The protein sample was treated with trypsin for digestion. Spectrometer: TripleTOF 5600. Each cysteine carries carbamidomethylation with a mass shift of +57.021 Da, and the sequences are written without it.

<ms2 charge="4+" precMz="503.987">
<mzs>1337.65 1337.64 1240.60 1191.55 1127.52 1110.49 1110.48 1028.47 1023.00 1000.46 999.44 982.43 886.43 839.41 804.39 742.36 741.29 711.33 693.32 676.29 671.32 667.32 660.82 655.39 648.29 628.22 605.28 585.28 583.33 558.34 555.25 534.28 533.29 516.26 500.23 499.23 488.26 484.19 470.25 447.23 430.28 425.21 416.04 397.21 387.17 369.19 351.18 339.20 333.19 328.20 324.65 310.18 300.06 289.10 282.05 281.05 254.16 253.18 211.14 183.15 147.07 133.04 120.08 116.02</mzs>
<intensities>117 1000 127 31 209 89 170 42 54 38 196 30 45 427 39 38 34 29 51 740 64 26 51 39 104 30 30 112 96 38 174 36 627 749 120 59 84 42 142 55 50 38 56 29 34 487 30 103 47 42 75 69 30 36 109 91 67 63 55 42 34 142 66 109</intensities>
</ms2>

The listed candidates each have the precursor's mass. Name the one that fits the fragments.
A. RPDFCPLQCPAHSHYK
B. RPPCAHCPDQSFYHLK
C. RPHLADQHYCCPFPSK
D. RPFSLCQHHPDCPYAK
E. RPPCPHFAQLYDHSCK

RPDFCPLQCPAHSHYK, labeled A.

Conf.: near certain, 99%
Labelled peaks: 120.08: Imm-F, 133.04: Imm-C(cam), 211.14: int(PL), 254.16: b2, 289.10: int(QC), 310.18: y2, 339.20: int(PLQ), 351.18: b3-H2O, 369.19: b3, 387.17: b6++, 447.23: y3, 488.26: a4, 499.23: b4-NH3, 500.23: y8++, 516.26: b4, 555.25: y9-H2O++, 648.29: a5, 660.82: y11-NH3++, 671.32: y5, 676.29: b5, 742.36: y6, 839.41: y7, 886.43: b7, 982.43: y8-NH3, 999.44: y8, 1110.48: y9-NH3, 1127.52: y9, 1240.60: y10, 1337.64: y11